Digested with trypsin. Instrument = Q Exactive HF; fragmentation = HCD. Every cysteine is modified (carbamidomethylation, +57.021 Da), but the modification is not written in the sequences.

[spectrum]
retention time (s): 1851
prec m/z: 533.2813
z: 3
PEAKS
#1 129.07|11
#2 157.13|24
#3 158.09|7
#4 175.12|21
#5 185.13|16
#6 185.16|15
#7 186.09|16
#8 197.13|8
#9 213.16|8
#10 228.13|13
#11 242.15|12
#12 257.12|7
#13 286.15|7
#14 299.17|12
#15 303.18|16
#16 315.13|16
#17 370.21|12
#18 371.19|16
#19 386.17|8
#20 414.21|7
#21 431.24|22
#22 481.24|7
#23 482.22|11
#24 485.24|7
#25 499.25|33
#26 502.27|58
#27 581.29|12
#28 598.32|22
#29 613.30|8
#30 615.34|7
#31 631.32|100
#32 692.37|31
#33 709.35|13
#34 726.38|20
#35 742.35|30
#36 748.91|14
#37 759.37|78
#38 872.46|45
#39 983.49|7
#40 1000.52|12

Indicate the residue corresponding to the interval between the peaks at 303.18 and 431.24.
That is a gap of 128.06, so it matches glutamine (Q) (residue mass 128.06).

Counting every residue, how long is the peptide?
Peptide length = 14 residues.

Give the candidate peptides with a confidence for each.
LANAEVQLQEAQQR
Assignment confidence: 0.99

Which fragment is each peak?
{"y1": 175.12, "y2": 303.18, "y3": 431.24, "y4": 502.27, "y5": 631.32, "y6": 759.37, "y7": 872.46, "y8": 1000.52, "b2": 185.13, "b3": 299.17, "b4": 370.21, "b5": 499.25, "b6": 598.32, "b7": 726.38, "y1-NH3": 158.09, "y2-NH3": 286.15, "y3-NH3": 414.21, "y5-H2O": 613.30, "y6-NH3": 742.35, "y6-H2O^2": 371.19, "y8-NH3": 983.49, "b5-H2O": 481.24, "b5-NH3": 482.22, "b6-NH3": 581.29, "b7-NH3": 709.35, "a2": 157.13, "internal AN": 186.09, "internal VQ": 228.13, "internal QL": 242.15, "internal QQ": 257.12, "internal NAE": 315.13, "internal ANAE": 386.17}

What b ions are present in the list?
b2, b3, b4, b5, b6 and b7.

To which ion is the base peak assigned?
Ion y5 is the peak at m/z 631.32: the last 5 residues (EAQQR), charge 1+.